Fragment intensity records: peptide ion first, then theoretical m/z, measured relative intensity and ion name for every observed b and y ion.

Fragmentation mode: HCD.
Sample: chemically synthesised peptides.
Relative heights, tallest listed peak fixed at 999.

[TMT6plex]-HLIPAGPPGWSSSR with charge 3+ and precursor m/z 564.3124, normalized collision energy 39
175.12:150 <y1>
184.12:20 <b1^2>
240.66:40 <b2^2>
262.15:20 <y2>
297.20:60 <b3^2>
345.73:40 <b4^2>
349.18:40 <y3>
367.23:699 <b1>
381.25:20 <b5^2>
388.69:230 <y7^2>
409.76:20 <b6^2>
436.22:100 <y4>
437.21:410 <y8^2>
458.28:10 <b7^2>
465.73:20 <y9^2>
480.31:999 <b2>
549.77:50 <y11^2>
593.40:829 <b3>
622.29:80 <y5>
679.32:170 <y6>
690.45:10 <b4>
761.49:50 <b5>
776.37:649 <y7>
818.51:110 <b6>
873.42:110 <y8>
930.44:170 <y9>
1001.48:100 <y10>
1098.53:90 <y11>

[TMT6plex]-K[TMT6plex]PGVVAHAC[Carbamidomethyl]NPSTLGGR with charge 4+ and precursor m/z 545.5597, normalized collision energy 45
175.12:290 <y1>
232.14:20 <y2>
289.16:110 <y3>
294.22:80 <b1^2>
371.25:110 <b3^2>
383.25:60 <b7^3>
402.25:70 <y4>
406.93:20 <b8^3>
420.79:609 <b4^2>
460.27:10 <b9^3>
470.32:879 <b5^2>
498.29:20 <b10^3>
503.29:120 <y5>
505.84:999 <b6^2>
574.37:80 <b7^2>
587.43:170 <b1>
590.33:170 <y6>
609.89:30 <b8^2>
687.38:300 <y7>
741.50:20 <b3>
801.42:80 <y8>
840.57:70 <b4>
939.64:70 <b5>
961.45:60 <y9>
1010.68:80 <b6>
1032.49:50 <y10>
1169.55:10 <y11>

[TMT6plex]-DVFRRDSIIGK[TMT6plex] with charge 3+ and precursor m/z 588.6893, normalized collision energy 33
345.20:420 <b1>
376.28:230 <y1>
431.27:280 <y6^2>
433.30:260 <y2>
444.27:220 <b2>
452.27:779 <b5^2>
509.32:260 <y7^2>
509.79:999 <b6^2>
546.38:280 <y3>
553.30:110 <b7^2>
591.33:40 <b3>
609.84:110 <b8^2>
659.47:160 <y4>
660.90:40 <y9^2>
666.39:100 <b9^2>
710.44:539 <y10^2>
746.50:759 <y5>
861.52:290 <y6>

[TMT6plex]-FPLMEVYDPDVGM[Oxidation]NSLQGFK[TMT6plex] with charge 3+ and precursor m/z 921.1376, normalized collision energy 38
376.28:509 <y1>
377.24:549 <b1>
474.29:60 <b2>
523.34:240 <y2>
580.37:999 <y3>
587.38:340 <b3>
708.42:529 <y4>
718.42:350 <b4>
821.51:280 <y5>
847.46:949 <b5>
908.54:190 <y6>
946.53:460 <b6>
1022.58:160 <y7>
1109.59:200 <b7>
1224.62:619 <b8>
1226.64:170 <y9>
1436.70:150 <b10>

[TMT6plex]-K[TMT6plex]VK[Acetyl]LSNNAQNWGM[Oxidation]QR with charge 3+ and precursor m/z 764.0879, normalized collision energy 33
175.12:190 <y1>
294.22:150 <b1^2>
303.18:90 <y2>
343.75:150 <b2^2>
428.80:989 <b3^2>
450.21:30 <y3>
485.35:579 <b4^2>
507.23:190 <y4>
528.86:390 <b5^2>
585.88:539 <b6^2>
587.43:110 <b1>
642.91:999 <b7^2>
678.42:759 <b8^2>
686.50:50 <b2>
693.31:150 <y5>
799.47:480 <b10^2>
807.36:220 <y6>
892.51:120 <b11^2>
921.03:90 <b12^2>
935.42:170 <y7>
969.69:80 <b4>
994.54:60 <b13^2>
1006.45:110 <y8>
1056.72:30 <b5>
1058.57:50 <b14^2>
1120.50:60 <y9>
1234.54:30 <y10>
1284.80:30 <b7>
1321.57:80 <y11>
1434.65:30 <y12>

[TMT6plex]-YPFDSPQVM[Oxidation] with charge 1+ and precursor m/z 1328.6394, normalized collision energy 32
265.12:40 <y2>
393.23:420 <b1>
490.23:120 <y4>
577.27:20 <y5>
637.35:80 <b3>
752.38:999 <b4>
839.41:370 <b5>
936.41:80 <y8>
1064.53:210 <b7>
1163.59:140 <b8>

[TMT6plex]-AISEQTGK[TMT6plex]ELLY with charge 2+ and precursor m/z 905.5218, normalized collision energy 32
295.17:10 <y2>
301.21:320 <b1>
414.29:240 <b2>
501.32:90 <b3>
630.37:160 <b4>
637.38:190 <b8^2>
701.90:839 <b9^2>
758.44:999 <b10^2>
814.98:789 <b11^2>
859.47:90 <b6>
894.55:50 <y5>
916.49:50 <b7>
951.57:130 <y6>
1052.62:120 <y7>
1180.68:90 <y8>
1309.72:60 <y9>
1396.75:200 <y10>
1402.79:10 <b9>
1509.84:100 <y11>

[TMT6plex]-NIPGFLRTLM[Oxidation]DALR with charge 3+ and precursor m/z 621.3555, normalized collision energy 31
175.12:500 <y1>
344.21:125 <b1>
359.24:874 <y3>
457.30:250 <b2>
514.32:125 <b7^2>
611.37:250 <b4>
703.38:250 <y12^2>
752.41:999 <b11^2>
758.44:250 <b5>
787.93:375 <b12^2>
835.43:125 <y7>
844.47:375 <b13^2>

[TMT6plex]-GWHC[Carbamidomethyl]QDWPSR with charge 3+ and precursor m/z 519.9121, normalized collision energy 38
175.12:450 <y1>
262.15:70 <y2>
287.19:170 <b1>
305.67:260 <b3^2>
359.20:599 <y3>
385.68:220 <b4^2>
394.69:40 <y6^2>
449.71:130 <b5^2>
473.27:350 <b2>
474.70:20 <y7^2>
507.23:490 <b6^2>
543.23:40 <y8^2>
545.28:999 <y4>
610.33:490 <b3>
660.31:250 <y5>
770.36:70 <b4>
788.37:200 <y6>
948.40:200 <y7>

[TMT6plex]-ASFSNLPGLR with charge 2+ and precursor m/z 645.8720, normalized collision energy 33
175.12:659 <y1>
301.21:460 <b1>
388.24:250 <b2>
442.28:430 <y4>
535.31:160 <b3>
555.36:100 <y5>
622.34:180 <b4>
669.40:70 <y6>
736.38:929 <b5>
756.44:210 <y7>
849.47:999 <b6>
903.50:170 <y8>
990.54:460 <y9>
1003.54:210 <b8>
1116.63:220 <b9>